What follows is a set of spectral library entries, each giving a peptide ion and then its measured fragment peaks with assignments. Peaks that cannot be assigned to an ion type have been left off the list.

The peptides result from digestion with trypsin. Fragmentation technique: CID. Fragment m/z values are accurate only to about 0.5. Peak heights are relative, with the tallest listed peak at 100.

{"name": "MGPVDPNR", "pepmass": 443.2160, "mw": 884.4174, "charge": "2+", "peak_list": {"286.1": [2, "b3"], "349.3": [100, "y6^2"], "357.1": [5, "a4"], "369.2": [2, "y3-NH3"], "377.8": [15, "y7^2"], "385.2": [4, "b4"], "386.2": [22, "y3"], "387.2": [3, "y3 13C"], "433.9": [12, "precursor-H2O^2"], "500.2": [12, "b5"], "501.2": [19, "y4"], "502.2": [3, "y4 13C"], "600.2": [3, "y5"], "601.2": [1, "y5 13C"], "697.3": [6, "y6"], "698.4": [2, "y6 13C"], "754.4": [10, "y7"], "755.4": [3, "y7 13C"]}}
Conf.: confident

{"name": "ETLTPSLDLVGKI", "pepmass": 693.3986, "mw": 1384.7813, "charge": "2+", "peak_list": {"317.1": [10, "y3"], "326.1": [3, "b3-H2O"], "399.3": [3, "y4-NH3"], "416.3": [3, "y4"], "427.1": [23, "b4-H2O"], "445.1": [8, "b4"], "471.2": [9, "y9^2"], "521.8": [4, "y10^2"], "529.4": [2, "y5"], "644.5": [4, "y6"], "684.2": [9, "precursor-H2O^2"], "757.3": [3, "y7"], "844.5": [2, "y8"], "941.5": [100, "y9"], "942.5": [8, "y9 13C"], "952.4": [3, "b9-H2O"], "970.5": [3, "b9"], "1042.6": [14, "y10"], "1051.4": [13, "b10-H2O"], "1069.6": [11, "b10"], "1155.6": [5, "y11"]}}
Conf.: confident

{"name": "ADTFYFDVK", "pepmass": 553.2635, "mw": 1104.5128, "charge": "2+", "peak_list": {"361.1": [6, "y3"], "417.2": [7, "b4-H2O"], "508.3": [13, "y4"], "544.1": [100, "precursor-H2O^2"], "671.3": [19, "y5"], "818.4": [12, "y6"], "819.3": [6, "y6 13C"], "860.4": [7, "b7"]}}
Conf.: confident

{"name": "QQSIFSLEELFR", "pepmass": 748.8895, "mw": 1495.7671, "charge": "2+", "peak_list": {"322.2": [2, "y2"], "440.2": [7, "b4-NH3"], "564.3": [5, "y4"], "587.3": [3, "b5-NH3"], "693.5": [7, "y5"], "740.0": [100, "precursor-H2O^2"], "893.5": [14, "y7"], "894.5": [4, "y7 13C"], "1040.5": [23, "y8"], "1041.5": [7, "y8 13C"], "1153.7": [2, "y9"], "1240.7": [4, "y10"]}}
Conf.: confident

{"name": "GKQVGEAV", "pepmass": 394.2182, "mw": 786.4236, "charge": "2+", "peak_list": {"186.1": [8, "b2"], "189.0": [27, "y2"], "314.0": [6, "b3"], "375.1": [45, "y4"], "384.9": [100, "precursor-H2O^2"], "413.2": [57, "b4"], "474.3": [11, "y5"], "599.3": [57, "b6"], "600.3": [8, "b6 13C"], "602.2": [13, "y6"], "670.3": [42, "b7"]}}
Conf.: confident